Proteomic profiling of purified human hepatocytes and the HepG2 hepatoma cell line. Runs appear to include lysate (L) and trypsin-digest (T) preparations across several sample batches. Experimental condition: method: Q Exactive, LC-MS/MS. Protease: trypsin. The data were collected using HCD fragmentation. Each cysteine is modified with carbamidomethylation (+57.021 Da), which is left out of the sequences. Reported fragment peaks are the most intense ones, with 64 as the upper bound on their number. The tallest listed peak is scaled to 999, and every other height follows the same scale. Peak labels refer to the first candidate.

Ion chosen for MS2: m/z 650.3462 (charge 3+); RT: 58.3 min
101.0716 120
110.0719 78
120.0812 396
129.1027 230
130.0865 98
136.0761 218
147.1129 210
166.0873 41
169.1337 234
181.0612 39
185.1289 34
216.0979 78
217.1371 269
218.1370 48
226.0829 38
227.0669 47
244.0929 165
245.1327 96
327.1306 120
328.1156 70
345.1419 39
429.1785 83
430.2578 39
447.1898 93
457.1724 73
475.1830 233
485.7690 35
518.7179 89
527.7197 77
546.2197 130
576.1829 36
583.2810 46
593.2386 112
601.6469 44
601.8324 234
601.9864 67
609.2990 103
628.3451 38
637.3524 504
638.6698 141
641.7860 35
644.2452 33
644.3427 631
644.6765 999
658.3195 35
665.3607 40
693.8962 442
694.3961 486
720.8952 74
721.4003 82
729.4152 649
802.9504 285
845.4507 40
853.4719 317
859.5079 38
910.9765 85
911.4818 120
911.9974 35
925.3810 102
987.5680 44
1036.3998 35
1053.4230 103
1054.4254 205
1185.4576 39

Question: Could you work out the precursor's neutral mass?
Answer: The value is 1948.017 Da, the product of (m/z − 1.00728) and 3.

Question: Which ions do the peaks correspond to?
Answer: y1 +K 147.1129, y8 859.5079, y8^2 430.2578, y9 +Q 987.5680, y11^2 +SQ 601.8324, y12^2 +A 637.3524, y13^2 +L 693.8962, y14^2 +A 729.4152, y15^2 +F 802.9504, y16^2 +T 853.4719, y17^2 +D 910.9765, b2 +QD 244.0929, b3 +T 345.1419, y1-H2O 129.1027, y1-NH3 130.0865, y9-NH3^2 485.7690, y12-H2O^2 628.3451, y14-NH3^2 720.8952, b2-H2O 226.0829, b2-NH3 227.0669, b3-H2O 327.1306, b3-NH3 328.1156, b4-NH3 475.1830, b5-NH3 546.2197, b6-H2O 658.3195, a1 101.0716, a2 216.0979, p-H2O^3 644.3427, p-NH3^3 644.6765, internal-AL 185.1289, immonium F 120.0812, y13^2 M+1 694.3961, y14-NH3^2 M+1 721.4003, y17^2 M+1 911.4818

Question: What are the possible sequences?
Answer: QDTFALASQQKAARAQSK - 99%

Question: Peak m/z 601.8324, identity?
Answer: The ion observed at m/z 601.8324 is y11^2. It represents the last 11 residues (SQQKAARAQSK), charge 2+.

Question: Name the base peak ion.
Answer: The peak at m/z 644.6765 belongs to p-NH3^3, i.e. the whole peptide after loss of ammonia.